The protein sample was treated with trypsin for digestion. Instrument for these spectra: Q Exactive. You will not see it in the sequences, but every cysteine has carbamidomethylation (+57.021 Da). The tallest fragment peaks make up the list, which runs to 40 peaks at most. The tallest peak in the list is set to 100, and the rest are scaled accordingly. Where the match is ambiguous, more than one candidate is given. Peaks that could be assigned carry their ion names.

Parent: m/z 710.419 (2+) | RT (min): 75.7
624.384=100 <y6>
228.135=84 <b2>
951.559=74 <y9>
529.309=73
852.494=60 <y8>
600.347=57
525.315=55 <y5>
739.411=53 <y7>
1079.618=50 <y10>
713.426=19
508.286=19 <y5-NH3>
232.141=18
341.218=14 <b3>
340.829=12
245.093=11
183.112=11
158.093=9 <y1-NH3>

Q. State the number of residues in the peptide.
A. 13 residues.

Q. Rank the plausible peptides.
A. INLQVIDVPGPVR (99%)

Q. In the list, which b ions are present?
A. b2 and b3.

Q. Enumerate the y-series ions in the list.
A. y5, y6, y7, y8, y9 and y10.